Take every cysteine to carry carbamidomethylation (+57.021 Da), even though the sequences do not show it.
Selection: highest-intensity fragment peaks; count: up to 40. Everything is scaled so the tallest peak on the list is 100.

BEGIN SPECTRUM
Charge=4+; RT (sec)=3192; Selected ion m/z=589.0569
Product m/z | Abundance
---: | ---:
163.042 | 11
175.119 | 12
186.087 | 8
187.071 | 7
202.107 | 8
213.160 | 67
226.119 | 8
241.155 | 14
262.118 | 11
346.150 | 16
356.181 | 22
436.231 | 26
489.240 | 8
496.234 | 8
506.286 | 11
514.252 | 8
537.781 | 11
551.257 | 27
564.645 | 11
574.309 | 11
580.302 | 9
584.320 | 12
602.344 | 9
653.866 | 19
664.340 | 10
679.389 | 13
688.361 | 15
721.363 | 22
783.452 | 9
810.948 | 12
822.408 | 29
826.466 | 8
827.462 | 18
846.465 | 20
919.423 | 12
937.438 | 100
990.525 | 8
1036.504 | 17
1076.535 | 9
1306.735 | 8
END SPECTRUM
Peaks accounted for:
175.119 y1
584.320 y4
783.452 y6
1306.735 y12
653.866 y12++
810.948 y15++
846.465 y16++
564.645 y16+++
602.344 y17+++
187.071 b2
Likeliest peptide: DAM(+15.99)NTLAADKPQAAGVAKVFYR
P(correct): 0.90
Modifications: oxidation on M3; Elemental formula: C103H165N29O32S; Calculated mass: 2352.1896 Da; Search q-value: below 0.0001; Measured neutral mass: 2352.198 Da

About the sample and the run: The sample comes from Ectocarpus siliculosus. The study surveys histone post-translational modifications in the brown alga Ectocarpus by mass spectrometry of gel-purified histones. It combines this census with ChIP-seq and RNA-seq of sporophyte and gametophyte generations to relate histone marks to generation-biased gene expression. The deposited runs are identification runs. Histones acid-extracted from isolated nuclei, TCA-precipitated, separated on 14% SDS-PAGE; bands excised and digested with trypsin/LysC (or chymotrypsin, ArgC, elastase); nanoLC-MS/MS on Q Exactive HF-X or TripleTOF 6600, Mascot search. Sample conditions: strain: Ec32; material: histones from isolated nuclei; extract: acid-extracted histones, SDS-PAGE gel band, protease digest. The proteins underwent trypsin digestion. Acquisition: HCD on Q Exactive HF-X.